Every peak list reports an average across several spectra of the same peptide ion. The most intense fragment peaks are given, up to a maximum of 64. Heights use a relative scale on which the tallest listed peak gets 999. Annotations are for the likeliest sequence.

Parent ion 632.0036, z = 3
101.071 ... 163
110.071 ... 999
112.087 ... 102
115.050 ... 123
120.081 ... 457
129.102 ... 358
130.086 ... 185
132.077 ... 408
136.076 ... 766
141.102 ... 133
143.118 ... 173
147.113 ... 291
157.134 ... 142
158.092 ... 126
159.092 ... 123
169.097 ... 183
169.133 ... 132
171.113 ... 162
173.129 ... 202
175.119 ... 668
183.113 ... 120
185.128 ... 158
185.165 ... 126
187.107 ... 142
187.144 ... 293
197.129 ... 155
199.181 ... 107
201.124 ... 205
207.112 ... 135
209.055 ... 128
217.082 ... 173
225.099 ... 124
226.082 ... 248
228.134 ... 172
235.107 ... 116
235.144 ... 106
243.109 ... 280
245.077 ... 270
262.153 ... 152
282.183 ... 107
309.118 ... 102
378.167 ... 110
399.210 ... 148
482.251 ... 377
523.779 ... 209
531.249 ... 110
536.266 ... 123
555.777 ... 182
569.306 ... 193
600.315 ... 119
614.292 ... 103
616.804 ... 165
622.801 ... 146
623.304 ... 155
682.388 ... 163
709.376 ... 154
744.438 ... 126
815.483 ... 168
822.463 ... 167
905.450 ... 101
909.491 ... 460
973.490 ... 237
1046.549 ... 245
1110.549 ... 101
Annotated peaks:
m/z 175.119: y1 +R
m/z 262.153: y2 +S
m/z 399.210: y3 +H
m/z 973.490: y8
m/z 1110.549: y9 +H
m/z 555.777: y9^2
m/z 243.109: b2 +NQ
m/z 158.092: y1-NH3
m/z 709.376: y6-CH4SO
m/z 822.463: y7-CH4SO
m/z 909.491: y8-CH4SO
m/z 1046.549: y9-CH4SO
m/z 523.779: y9-CH4SO^2
m/z 225.099: b2-H2O
m/z 226.082: b2-NH3
m/z 101.071: immonium Q
m/z 110.071: immonium H
m/z 112.087: immonium R-NH3
Candidates:
#1 NQTLLTLHSLNM(ox)LHSR	fairly confident
Mods: oxidation on M12; Theoretical neutral mass: 1892.9891 Da; Backbone bonds with an ion: 6 of 15; Protein's organism: Escherichia coli

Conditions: Derived from Escherichia coli. Fragment ions were generated by HCD.